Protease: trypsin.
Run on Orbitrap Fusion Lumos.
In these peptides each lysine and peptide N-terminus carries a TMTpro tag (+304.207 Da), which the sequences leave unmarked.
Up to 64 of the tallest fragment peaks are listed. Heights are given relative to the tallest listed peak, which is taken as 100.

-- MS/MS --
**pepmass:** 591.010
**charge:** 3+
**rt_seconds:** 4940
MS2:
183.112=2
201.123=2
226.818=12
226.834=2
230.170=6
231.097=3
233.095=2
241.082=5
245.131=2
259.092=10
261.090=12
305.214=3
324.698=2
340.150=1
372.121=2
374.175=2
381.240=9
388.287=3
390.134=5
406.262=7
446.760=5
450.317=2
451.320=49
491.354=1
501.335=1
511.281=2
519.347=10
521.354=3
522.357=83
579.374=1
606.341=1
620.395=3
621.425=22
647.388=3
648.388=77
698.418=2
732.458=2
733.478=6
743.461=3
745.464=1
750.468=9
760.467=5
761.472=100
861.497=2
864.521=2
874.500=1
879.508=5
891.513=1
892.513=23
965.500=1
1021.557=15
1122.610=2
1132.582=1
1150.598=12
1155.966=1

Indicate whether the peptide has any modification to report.
No, there is none to report.

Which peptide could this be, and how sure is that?
TLELMEEVAK
Confidence: 0.99

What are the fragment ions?
- 761.472: b4
- 522.357: y2
- 648.388: b3
- 451.320: y1
- 892.513: b5
- 621.425: y3
- 1021.557: b6
- 1150.598: b7
- 261.090: internal-ME
- 259.092: internal-EE
- 519.347: b2
- 750.468: y4
- 406.262: b1
- 733.478: a4
- 241.082: internal-EE-H2O
- 879.508: y5
- 390.134: internal-MEE
- 305.214: tag ion
- 743.461: b4-H2O
- 620.395: a3
- 231.097: internal-EE-CO
- 864.521: a5
- 233.095: internal-ME-CO
- 1122.610: a7
- 374.175: internal-ELM
- 245.131: internal-LM
- 861.497: y5-H2O
- 732.458: y4-H2O
- 372.121: internal-MEE-H2O
- 501.335: b2-H2O
- 874.500: b5-H2O
- 491.354: a2
- 1132.582: b7-H2O